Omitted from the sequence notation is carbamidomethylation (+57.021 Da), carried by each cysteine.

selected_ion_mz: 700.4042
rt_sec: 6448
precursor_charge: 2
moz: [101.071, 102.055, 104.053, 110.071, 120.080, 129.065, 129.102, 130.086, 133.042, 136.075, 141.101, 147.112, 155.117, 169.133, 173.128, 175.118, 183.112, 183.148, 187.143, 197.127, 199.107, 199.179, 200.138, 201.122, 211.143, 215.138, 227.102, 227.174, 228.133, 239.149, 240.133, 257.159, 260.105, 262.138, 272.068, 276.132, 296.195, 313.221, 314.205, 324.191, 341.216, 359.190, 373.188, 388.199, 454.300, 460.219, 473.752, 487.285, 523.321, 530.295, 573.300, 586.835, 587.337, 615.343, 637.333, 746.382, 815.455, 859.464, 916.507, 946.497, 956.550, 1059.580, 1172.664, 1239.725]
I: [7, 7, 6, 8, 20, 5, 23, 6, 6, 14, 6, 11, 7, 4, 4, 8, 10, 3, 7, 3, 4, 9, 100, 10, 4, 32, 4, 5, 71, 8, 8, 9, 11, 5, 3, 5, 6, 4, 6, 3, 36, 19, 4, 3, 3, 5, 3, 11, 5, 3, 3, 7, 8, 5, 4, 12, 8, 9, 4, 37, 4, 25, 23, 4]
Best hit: NILLSLMQKPDK
Probability: 0.99
Monoisotopic mass: 1398.7905 Da; Intensity explained: 73%; Cleavages seen: 10 of 11; Protein match: Calpain-1 catalytic subunit-like (LOC115565931, A0A671WT99); Position in protein: 402-413; Observed mass: 1398.794 Da
What each peak is: Imm-Q = 101.071; Imm-M = 104.053; y(1)-H2O = 129.102; y(1)-NH3 = 130.086; y(1) = 147.112; internal-LS-CO = 173.128; internal-LS-H2O = 183.112; internal-IL-CO = 199.179; a(2) = 200.138; internal-LS = 201.122; internal-IL = 227.174; b(2) = 228.133; internal-QK = 257.159; internal-MQ = 260.105; y(2) = 262.138; internal-LLS-H2O = 296.195; a(3) = 313.221; internal-LLS = 314.205; b(3)-NH3 = 324.191; b(3) = 341.216; y(3) = 359.190; internal-LMQ = 373.188; internal-MQK = 388.199; b(4) = 454.300; internal-SLMQ = 460.219; y(8)++ = 473.752; y(4) = 487.285; b(5)-H2O = 523.321; y(9)++ = 530.295; y(10)++ = 586.835; y(10)++ iso1 = 587.337; y(5) = 615.343; y(6) = 746.382; y(7) = 859.464; y(8) = 946.497; y(9) = 1059.580; y(10) = 1172.664

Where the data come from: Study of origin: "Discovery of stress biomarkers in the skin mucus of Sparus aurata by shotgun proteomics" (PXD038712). Sample species: Sparus aurata. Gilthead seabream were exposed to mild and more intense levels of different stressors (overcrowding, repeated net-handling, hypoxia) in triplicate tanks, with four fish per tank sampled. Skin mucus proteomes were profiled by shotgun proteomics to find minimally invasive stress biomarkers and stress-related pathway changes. Sample conditions: material: skin mucus; treatment: repeated net-handling. The digesting enzyme was trypsin. Tandem mass spectra were obtained on Q Exactive.